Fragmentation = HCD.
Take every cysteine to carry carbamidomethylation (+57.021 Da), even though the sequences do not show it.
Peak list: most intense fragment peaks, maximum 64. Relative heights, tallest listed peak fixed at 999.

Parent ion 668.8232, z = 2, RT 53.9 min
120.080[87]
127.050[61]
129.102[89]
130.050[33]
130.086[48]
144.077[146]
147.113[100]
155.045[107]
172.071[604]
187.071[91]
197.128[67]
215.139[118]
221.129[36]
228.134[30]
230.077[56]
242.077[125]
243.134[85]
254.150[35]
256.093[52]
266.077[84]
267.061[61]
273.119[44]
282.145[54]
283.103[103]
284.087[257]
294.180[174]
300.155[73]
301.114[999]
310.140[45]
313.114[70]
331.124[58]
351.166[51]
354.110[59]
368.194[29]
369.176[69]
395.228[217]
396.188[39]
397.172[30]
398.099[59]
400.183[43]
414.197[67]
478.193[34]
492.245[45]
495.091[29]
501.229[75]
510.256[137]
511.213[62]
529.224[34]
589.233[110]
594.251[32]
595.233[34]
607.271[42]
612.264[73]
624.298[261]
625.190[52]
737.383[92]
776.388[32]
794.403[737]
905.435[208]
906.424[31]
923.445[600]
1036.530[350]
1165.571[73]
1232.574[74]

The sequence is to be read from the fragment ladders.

Precursor m/z = 668.8232, charge = 2+, neutral mass = 1335.632 Da.

From a start of water plus a proton (19.018), the y ions read from the C-terminal end:
y1 147.113: +128.095 = K
y2 294.180: +147.067 = F
y3 395.228: +101.048 = T
y4 510.256: +115.028 = D
y5 624.298: +114.042 = N
y6 737.383: +113.085 = L/I
y7 794.403: +57.020 = G
y8 923.445: +129.042 = E
y9 1036.530: +113.085 = L/I
y10 1165.571: +129.041 = E
Difference between MH+ and the last y ion: 171.07 = perhaps G + N (order unknown)

Reading the b ions from the N-terminus, with a proton (1.007) as the start:
b2 172.071: +171.064 = perhaps G + N (order unknown)
b3 301.114: +129.043 = E
b4 414.197: +113.083 = L/I

These steps get as far as <gap 171.064>ELEGLNDTFK, leaving the gaps open. Each L may be isoleucine.

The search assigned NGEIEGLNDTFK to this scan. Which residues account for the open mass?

Gap 171.064 -> NG (171.064)
Its calculated mass is 1335.631 Da, and the precursor gives 1335.632.

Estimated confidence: 0.99
Peaks accounted for: 147.113 [y1+], 294.180 [y2+], 395.228 [y3+], 510.256 [y4+], 624.298 [y5+], 737.383 [y6+], 794.403 [y7+], 923.445 [y8+], 1036.530 [y9+], 1165.571 [y10+], 172.071 [b2+], 301.114 [b3+], 414.197 [b4+], 129.102 [y1-H2O+], 130.086 [y1-NH3+], 492.245 [y4-H2O+], 607.271 [y5-NH3+], 776.388 [y7-H2O+], 905.435 [y8-H2O+], 906.424 [y8-NH3+], 155.045 [b2-NH3+], 283.103 [b3-H2O+], 284.087 [b3-NH3+], 396.188 [b4-H2O+], 397.172 [b4-NH3+], 144.077 [a2+], 273.119 [a3+], 187.071 [internal-GE], 215.139 [internal-EI-CO], 228.134 [internal-LN], 230.077 [internal-ND], 243.134 [internal-EI], 282.145 [internal-GEI-H2O], 300.155 [internal-GEI], 313.114 [internal-NDT-H2O], 331.124 [internal-NDT], 400.183 [internal-GLND], 478.193 [internal-NDTF], 120.080 [imm F]